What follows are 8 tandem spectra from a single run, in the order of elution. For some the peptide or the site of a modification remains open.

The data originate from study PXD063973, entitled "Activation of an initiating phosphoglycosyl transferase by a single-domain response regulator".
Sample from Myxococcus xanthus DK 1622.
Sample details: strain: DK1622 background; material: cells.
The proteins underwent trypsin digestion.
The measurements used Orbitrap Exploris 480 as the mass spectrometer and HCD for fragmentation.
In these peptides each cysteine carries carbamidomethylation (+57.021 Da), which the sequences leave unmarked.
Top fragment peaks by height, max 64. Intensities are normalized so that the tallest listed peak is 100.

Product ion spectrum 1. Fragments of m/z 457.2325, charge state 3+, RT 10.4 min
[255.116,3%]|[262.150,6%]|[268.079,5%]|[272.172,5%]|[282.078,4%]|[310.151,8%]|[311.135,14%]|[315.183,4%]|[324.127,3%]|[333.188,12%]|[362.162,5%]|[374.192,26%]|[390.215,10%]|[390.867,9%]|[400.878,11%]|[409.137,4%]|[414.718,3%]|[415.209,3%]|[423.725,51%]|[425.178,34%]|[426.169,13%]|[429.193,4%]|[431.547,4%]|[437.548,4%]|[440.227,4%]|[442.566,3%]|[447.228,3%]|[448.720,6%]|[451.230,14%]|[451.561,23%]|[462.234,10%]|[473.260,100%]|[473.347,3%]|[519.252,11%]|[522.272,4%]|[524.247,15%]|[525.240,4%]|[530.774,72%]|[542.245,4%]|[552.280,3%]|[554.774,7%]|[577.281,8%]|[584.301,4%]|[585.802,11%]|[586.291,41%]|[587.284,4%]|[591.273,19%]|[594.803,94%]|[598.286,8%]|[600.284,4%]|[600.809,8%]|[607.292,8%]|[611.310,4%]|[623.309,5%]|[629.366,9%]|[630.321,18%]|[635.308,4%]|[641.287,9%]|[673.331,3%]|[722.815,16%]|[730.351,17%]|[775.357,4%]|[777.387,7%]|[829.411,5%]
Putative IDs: no peptide assigned
Measured neutral mass: 1368.676 Da

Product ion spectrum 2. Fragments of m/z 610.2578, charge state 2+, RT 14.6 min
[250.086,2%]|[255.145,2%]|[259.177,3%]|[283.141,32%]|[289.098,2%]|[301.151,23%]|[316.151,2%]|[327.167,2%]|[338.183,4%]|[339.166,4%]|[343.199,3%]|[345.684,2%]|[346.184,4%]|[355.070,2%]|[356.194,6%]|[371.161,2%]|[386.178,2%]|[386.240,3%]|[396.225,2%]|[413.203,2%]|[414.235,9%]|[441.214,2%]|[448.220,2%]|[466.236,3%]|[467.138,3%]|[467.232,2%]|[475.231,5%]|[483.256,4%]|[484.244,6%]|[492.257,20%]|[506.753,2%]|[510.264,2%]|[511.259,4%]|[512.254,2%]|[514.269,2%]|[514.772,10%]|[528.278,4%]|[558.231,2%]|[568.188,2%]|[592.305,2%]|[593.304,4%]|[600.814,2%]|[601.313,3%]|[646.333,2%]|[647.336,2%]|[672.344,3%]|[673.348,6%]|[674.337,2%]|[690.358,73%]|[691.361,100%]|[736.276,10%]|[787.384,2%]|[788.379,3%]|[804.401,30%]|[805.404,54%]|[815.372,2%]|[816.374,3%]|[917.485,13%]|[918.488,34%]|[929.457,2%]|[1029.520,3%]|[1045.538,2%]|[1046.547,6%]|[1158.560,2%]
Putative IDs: {"ISDPAPATCGAC": 0.90}
Calculated mass: 1218.5009 Da; Matched intensity: 5%; Measured neutral mass: 1218.501 Da; Termini: one end was not made by the enzyme
Identified fragments:
250.086 y2 +AC
467.138 y4 +CG
568.188 y5 +T
736.276 y7 +PA
316.151 b3 +ISD
413.203 b4 +P
484.244 b5 +A
289.098 y3-H2O

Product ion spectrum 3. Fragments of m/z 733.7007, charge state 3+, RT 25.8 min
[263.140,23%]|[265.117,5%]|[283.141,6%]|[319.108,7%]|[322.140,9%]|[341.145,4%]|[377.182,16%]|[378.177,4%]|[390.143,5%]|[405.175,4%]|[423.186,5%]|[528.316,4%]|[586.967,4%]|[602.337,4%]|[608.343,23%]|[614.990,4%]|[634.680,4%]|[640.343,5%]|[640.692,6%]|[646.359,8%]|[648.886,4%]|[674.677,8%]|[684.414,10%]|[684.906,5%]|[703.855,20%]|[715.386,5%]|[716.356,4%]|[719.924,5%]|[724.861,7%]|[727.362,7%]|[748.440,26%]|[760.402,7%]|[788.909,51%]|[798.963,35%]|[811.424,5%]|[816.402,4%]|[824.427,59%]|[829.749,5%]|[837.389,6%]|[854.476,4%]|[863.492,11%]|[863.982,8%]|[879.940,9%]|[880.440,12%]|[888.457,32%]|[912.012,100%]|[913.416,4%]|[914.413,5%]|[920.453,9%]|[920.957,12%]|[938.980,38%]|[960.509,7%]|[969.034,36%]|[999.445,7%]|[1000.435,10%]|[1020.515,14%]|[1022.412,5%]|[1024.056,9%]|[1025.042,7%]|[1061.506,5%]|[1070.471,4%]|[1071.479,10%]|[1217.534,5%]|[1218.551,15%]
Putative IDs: {"SAYTQAGLGTEEALRQEFAR picked at isotope +1": 0.90}
Calculated mass: 2197.0764 Da; Matched intensity: 33%; Measured neutral mass: 2198.080 Da (M+1 peak)
Identified fragments:
703.855 y12++
760.402 y13++ +L
788.909 y14++ +G
824.427 y15++ +A
888.457 y16++ +Q
938.980 y17++ +T
1020.515 y18++ +Y
322.140 b3 +SAY
423.186 b4 +T
879.940 y16-NH3++
405.175 b4-H2O
727.362 precursor-H2O+++
880.440 y16-NH3++ iso1

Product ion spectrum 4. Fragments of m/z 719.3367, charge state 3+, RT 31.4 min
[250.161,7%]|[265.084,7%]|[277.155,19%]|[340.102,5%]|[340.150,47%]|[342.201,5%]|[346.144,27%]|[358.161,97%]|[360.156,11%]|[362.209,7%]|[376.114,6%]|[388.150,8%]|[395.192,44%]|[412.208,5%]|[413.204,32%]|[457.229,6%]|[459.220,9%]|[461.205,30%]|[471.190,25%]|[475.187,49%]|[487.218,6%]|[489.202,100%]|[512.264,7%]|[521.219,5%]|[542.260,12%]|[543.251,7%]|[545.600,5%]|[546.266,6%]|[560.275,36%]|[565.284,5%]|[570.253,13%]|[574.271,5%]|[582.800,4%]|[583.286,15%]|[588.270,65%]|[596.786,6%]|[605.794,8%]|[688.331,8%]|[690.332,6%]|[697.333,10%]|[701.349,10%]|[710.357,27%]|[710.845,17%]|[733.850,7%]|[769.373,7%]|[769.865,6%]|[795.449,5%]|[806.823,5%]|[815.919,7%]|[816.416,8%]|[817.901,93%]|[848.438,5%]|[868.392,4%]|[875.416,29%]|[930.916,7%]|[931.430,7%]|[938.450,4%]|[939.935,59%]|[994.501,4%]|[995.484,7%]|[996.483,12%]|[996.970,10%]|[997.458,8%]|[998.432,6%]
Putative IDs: {"YLEDPASVDASWREVFDR picked at isotope +1": 0.90}
Calculated mass: 2154.0018 Da; Matched intensity: 36%; Measured neutral mass: 2154.988 Da (M+1 peak)
Identified fragments:
583.286 y9++
690.332 y11++ +VD
733.850 y12++ +S
769.373 y13++ +A
817.901 y14++ +P
939.935 y16++ +ED
996.483 y17++ +L
277.155 b2 +YL
521.219 b4 +ED
875.416 b8
930.916 y16-H2O++
931.430 y16-NH3++
340.150 internal LED-H2O
358.161 internal LED

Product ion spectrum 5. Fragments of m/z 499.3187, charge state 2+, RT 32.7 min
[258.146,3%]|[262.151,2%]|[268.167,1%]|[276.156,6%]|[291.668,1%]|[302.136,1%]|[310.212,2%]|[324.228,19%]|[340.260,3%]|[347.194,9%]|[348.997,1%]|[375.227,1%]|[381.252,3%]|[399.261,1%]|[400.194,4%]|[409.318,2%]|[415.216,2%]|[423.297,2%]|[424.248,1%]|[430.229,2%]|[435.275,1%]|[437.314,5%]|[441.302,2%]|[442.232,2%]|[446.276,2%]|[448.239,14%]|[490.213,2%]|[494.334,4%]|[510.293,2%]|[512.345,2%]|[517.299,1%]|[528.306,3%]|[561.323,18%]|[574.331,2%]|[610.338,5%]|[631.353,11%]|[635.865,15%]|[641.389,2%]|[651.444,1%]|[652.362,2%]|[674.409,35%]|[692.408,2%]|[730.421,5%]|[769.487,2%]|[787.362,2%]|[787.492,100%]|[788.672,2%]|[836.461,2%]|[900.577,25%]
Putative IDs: {"PILLLTAEK": 0.99}
Calculated mass: 996.6219 Da; Matched intensity: 74%; Measured neutral mass: 996.623 Da; Termini: one end was not made by the enzyme
Identified fragments:
276.156 y2 +EK
347.194 y3 +A
448.239 y4 +T
561.323 y5 +L
674.409 y6 +L
787.492 y7 +L
900.577 y8 +I
324.228 b3 +PIL
437.314 b4 +L
651.444 b6 +LT
258.146 y2-H2O
430.229 y4-H2O
769.487 y7-H2O
409.318 a4
302.136 internal TAE
340.260 internal ILL
399.261 internal LLTA
415.216 internal LTAE

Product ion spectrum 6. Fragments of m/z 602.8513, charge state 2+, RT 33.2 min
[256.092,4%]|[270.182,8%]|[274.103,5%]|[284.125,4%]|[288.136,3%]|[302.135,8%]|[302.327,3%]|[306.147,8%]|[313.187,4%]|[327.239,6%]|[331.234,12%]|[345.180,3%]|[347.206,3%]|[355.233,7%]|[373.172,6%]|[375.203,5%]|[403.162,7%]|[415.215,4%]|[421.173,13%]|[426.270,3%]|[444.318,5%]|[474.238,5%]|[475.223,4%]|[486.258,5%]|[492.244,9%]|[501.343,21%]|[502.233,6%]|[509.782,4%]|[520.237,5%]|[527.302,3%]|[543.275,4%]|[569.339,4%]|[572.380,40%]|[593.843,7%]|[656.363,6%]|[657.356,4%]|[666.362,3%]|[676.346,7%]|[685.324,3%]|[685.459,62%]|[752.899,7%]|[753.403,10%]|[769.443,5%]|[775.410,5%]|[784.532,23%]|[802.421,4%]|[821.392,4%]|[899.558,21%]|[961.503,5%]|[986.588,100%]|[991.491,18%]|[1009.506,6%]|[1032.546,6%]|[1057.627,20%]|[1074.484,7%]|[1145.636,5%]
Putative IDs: {"FASDVLAGLIAK": 0.99}
Calculated mass: 1203.6863 Da; Matched intensity: 70%; Measured neutral mass: 1203.688 Da; Termini: one end was not made by the enzyme
Identified fragments:
331.234 y3 +IAK
444.318 y4 +L
501.343 y5 +G
572.380 y6 +A
685.459 y7 +L
784.532 y8 +V
899.558 y9 +D
986.588 y10 +S
1057.627 y11 +A
306.147 b3 +FAS
421.173 b4 +D
520.237 b5 +V
288.136 b3-H2O
403.162 b4-H2O
502.233 b5-H2O
492.244 a5
593.843 precursor-H2O++
256.092 internal ASD-H2O
274.103 internal ASD
284.125 internal SDV-H2O
302.135 internal SDV
355.233 internal LAGL
373.172 internal ASDV

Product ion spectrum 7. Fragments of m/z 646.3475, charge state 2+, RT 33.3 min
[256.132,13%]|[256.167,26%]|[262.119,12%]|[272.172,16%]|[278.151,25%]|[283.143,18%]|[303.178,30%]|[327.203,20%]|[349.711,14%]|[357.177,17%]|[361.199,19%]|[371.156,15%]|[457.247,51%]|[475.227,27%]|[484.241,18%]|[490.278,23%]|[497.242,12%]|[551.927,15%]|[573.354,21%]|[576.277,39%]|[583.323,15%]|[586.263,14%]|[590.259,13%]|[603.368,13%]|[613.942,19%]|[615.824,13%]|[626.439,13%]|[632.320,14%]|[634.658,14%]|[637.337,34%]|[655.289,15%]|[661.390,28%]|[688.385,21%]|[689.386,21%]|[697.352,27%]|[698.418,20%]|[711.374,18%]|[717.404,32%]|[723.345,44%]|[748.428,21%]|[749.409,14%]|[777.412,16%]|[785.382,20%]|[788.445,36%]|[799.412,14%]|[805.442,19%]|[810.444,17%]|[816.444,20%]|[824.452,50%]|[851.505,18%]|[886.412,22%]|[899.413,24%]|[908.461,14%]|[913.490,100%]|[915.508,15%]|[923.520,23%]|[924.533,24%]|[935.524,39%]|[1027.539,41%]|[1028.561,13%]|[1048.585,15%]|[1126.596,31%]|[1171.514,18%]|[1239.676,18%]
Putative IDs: {"QDLFANIAFPR": 0.90}
Calculated mass: 1290.6721 Da; Matched intensity: 17%; Measured neutral mass: 1290.680 Da; Termini: one end was not made by the enzyme
Identified fragments:
272.172 y2 +PR
490.278 y4 +AF
603.368 y5 +I
717.404 y6 +N
788.445 y7 +A
935.524 y8 +F
1048.585 y9 +L
357.177 b3 +QDL
785.382 b7-NH3
637.337 precursor-H2O++

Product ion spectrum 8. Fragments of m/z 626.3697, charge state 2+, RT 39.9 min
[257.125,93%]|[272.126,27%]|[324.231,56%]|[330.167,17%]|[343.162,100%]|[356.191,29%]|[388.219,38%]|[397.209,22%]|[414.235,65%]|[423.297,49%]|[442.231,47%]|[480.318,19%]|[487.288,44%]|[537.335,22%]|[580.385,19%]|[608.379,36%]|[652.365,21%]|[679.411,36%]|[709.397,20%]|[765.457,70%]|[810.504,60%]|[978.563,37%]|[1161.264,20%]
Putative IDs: {"AGVDVPILVGGAAL": 0.90}
Calculated mass: 1250.7234 Da; Matched intensity: 77%; Measured neutral mass: 1250.725 Da; Termini: one end was not made by the enzyme
Identified fragments:
388.219 y5
487.288 y6 +V
810.504 y9 +PIL
343.162 b4
442.231 b5 +V
652.365 b7 +PI
765.457 b8 +L
978.563 b11 +VGG
414.235 a5
257.125 internal GGAA
272.126 internal GVD
324.231 internal PIL
423.297 internal VPIL
480.318 internal PILVG